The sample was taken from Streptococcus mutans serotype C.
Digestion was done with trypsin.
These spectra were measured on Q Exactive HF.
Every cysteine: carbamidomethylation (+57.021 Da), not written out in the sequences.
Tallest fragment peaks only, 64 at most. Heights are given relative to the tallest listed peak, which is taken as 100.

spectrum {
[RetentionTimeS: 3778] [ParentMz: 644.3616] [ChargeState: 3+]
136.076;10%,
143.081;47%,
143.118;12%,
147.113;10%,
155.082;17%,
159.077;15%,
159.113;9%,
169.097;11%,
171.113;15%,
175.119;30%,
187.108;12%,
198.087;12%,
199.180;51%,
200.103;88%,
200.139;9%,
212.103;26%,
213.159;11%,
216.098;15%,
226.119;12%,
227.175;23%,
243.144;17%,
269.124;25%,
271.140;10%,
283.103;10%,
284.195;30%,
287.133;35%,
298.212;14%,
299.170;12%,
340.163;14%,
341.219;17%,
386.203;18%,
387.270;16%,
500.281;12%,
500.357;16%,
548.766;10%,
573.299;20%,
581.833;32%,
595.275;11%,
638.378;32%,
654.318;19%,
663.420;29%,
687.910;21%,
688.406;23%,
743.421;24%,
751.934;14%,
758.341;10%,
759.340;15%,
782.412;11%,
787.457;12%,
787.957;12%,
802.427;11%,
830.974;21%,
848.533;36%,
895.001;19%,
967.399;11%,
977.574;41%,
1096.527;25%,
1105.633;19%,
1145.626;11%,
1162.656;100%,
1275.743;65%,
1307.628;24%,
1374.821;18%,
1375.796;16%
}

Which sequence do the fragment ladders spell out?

Precursor: m/z 644.3616; charge: 3+; neutral mass: 1930.063 Da.

y series read C-terminus first; origin at water plus a proton (19.018):
y1 175.119: +156.101 = R
y3 387.270: +212.151 = a gap that fits L/I + V (order open)
y4 500.357: +113.087 = L/I
y5 663.420: +163.063 = Y
y7 848.533: +185.113 = a gap that fits G + K (order open)
y8 977.574: +129.041 = E
y9 1105.633: +128.059 = Q
y10 1162.656: +57.023 = G
y11 1275.743: +113.087 = L/I
y12 1374.821: +99.078 = V
Whole peptide (MH+) minus the last y ion: 556.25 = unidentified residues

For the b series, read from the N-terminus and start from a proton (1.007):
b2 143.081: +142.074 = a mass that would fit A + A
b3 200.103: +57.022 = G
b4 271.140: +71.037 = A

From b 271.140, y 1374.821 and the neutral mass: 286.12 = unidentified residues

Partial sequence: {142.074}GA{286.12}VLGQE{185.113}YL{212.151}R. Each L may be isoleucine.

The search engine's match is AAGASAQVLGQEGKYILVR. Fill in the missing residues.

142.074 Da is AA, whose residues add up to 142.074.
286.12 Da is SAQ, whose residues add up to 286.128.
185.113 Da is GK, whose residues add up to 185.116.
212.151 Da is LV, whose residues add up to 212.152.
Whole peptide: calculated 1930.064 Da, measured 1930.063.

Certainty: firm, 99%
Identified fragments: 136.076 imm(Y); 143.081 b2; 143.118 internal LG-CO; 159.077 internal AS; 171.113 internal LG; 175.119 y1; 198.087 internal GAS-H2O; 200.103 b3; 213.159 internal VL; 216.098 internal GAS; 243.144 a4; 269.124 internal SAQ-H2O; 271.140 b4; 287.133 internal SAQ; 299.170 internal AQV; 340.163 b5-H2O; 386.203 internal SAQV; 387.270 y3; 500.357 y4; 581.833 y10^2; 638.378 y11^2; 663.420 y5; 687.910 y12^2; 688.406 y12^2 13C; 743.421 y13-NH3^2; 751.934 y13^2; 787.457 y14^2; 787.957 y14^2 13C; 830.974 y15^2; 848.533 y7; 895.001 y17^2; 977.574 y8; 1105.633 y9; 1145.626 y10-NH3; 1162.656 y10; 1275.743 y11; 1374.821 y12
Looks chimeric with: IIAVLIPNPEDKDGNPPK/3 at m/z 644.03, with 147.113 y1; 227.175 b2; 298.212 b3; 341.219 y3; 1096.527 y10; 1307.628 y12